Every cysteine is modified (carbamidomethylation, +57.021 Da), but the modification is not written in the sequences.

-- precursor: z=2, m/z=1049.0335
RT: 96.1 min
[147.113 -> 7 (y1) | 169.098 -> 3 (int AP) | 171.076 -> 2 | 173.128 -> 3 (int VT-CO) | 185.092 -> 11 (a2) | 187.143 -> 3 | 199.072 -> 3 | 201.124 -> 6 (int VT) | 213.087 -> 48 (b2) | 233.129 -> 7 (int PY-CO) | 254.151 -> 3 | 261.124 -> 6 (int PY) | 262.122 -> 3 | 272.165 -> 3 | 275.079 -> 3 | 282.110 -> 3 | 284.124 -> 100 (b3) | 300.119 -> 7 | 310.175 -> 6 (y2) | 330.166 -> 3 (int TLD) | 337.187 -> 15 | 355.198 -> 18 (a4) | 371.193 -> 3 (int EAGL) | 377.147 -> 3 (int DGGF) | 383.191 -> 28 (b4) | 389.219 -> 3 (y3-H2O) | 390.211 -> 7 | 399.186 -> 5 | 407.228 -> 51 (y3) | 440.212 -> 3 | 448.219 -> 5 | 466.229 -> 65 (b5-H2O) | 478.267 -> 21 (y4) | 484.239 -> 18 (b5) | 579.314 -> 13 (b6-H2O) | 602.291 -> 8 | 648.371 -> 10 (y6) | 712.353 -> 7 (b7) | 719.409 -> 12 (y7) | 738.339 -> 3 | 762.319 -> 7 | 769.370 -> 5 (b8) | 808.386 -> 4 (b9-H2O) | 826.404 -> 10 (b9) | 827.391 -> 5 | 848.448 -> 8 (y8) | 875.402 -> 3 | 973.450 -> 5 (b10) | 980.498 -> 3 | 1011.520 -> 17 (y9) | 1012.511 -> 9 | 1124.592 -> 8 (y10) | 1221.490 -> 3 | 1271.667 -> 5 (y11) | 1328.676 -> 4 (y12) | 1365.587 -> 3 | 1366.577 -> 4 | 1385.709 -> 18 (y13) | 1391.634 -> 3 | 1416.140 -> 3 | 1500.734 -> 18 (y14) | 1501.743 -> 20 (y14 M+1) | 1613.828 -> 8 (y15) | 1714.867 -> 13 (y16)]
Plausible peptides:
* (+26)-ADAVTLDGGFIYEAGLAPYK (90%)
Mods: an acetaldehyde adduct on the N-terminus; Mass error: +2.8 ppm; Explained intensity: 83%; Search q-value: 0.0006; Protein match: Lactotransferrin (LTF, P02788)

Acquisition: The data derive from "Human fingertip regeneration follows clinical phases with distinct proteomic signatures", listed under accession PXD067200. Species of origin: Homo sapiens. Enzyme used for proteolysis: trypsin. Spectra were acquired on Q Exactive HF.